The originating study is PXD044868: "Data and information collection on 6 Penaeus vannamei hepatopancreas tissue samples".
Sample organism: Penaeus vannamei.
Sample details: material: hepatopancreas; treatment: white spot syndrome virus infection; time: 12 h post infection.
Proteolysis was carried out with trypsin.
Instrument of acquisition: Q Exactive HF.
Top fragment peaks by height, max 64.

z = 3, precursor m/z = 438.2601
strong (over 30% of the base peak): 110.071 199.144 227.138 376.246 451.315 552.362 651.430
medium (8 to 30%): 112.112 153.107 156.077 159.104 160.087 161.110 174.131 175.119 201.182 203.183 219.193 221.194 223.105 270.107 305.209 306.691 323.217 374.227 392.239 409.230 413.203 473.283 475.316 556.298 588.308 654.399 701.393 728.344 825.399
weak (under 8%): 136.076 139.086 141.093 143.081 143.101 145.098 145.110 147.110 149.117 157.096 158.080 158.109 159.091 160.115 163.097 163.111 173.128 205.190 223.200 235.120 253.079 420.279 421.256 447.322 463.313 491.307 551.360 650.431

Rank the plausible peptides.
(+304.21)-AVHIN(+0.98)NAIR (0.98)

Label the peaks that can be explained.
110.071 -> H immonium, 175.119 -> y1+, 305.209 -> intact tag, 306.691 -> b3++, 376.246 -> b1+, 447.322 -> a2+, 473.283 -> y4+, 475.316 -> b2+, 588.308 -> y5+, 701.393 -> y6+

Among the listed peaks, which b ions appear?
b1, b2 and b3.

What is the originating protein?
Putative heterochromatin protein 1-binding protein 3 isoform X8 (C7M84_006904, A0A423TDM1), residues 177 to 185.

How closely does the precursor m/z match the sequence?
Expected m/z 438.2595; deviation +1.4 ppm.

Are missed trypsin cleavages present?
Count: 0.